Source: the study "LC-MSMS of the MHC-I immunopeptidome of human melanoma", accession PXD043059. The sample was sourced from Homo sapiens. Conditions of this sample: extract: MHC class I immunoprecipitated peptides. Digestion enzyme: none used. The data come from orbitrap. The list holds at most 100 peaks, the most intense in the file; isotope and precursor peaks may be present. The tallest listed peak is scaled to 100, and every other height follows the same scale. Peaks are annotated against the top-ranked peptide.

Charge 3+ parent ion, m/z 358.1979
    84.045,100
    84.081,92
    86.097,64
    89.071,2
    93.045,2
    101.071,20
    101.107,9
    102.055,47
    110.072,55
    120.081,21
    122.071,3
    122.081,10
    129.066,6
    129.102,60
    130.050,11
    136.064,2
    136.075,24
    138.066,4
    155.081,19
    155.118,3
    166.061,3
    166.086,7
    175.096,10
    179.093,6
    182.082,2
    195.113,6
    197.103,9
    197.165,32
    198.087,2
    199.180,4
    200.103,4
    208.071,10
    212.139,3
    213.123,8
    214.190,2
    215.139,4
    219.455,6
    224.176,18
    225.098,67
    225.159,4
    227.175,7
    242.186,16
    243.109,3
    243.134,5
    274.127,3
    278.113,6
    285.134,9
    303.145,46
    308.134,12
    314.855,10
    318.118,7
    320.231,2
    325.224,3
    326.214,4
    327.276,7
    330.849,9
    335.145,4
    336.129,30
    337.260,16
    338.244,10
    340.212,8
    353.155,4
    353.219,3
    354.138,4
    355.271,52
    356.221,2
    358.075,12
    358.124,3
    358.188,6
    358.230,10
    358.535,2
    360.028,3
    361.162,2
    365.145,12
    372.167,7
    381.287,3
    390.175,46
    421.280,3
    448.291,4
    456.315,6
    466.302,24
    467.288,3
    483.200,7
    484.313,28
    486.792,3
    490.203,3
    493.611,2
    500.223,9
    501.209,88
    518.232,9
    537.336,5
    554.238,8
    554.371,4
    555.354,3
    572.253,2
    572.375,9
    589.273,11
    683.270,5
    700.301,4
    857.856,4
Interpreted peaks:
| m/z | ion |
|---|---|
| 166.086 | y1 +F |
| 303.145 | y2 +H |
| 390.175 | y3 +S |
| 518.232 | y4 +Q |
| 589.273 | y5 +A |
| 242.186 | b2 +KL |
| 355.271 | b3 +L |
| 484.313 | b4 +E |
| 555.354 | b5 +A |
| 285.134 | y2-H2O |
| 372.167 | y3-H2O |
| 500.223 | y4-H2O |
| 501.209 | y4-NH3 |
| 700.301 | y6-H2O |
| 224.176 | b2-H2O |
| 225.159 | b2-NH3 |
| 337.260 | b3-H2O |
| 338.244 | b3-NH3 |
| 466.302 | b4-H2O |
| 467.288 | b4-NH3 |
| 537.336 | b5-H2O |
| 101.107 | a1 |
| 214.190 | a2 |
| 327.276 | a3 |
| 456.315 | a4 |
| 197.103 | SH-CO internal |
| 199.180 | LL-CO internal |
| 200.103 | AQ internal |
| 215.139 | LE-CO internal |
| 225.098 | SH internal |
| 227.175 | LL internal |
| 243.134 | LE internal |
| 335.145 | QSH-H2O internal |
| 353.155 | QSH internal |
| 84.045 | immonium E-H2O |
| 84.081 | immonium K-NH3 |
| 86.097 | immonium L/I |
| 101.071 | immonium Q |
| 102.055 | immonium E |
| 110.072 | immonium H |
| 120.081 | immonium F |
Sequence: KLLEAQSHF
Posterior probability: 0.99
Elemental formula: C49H77N13O14
Error: +0.5 ppm
Matched intensity: 68%
Protein match: Spectrin alpha chain, non-erythrocytic 1 (SPTAN1, Q13813)
Location: 2078-2086
Taxon: Homo sapiens
Residues the ladder does not order: K1-L2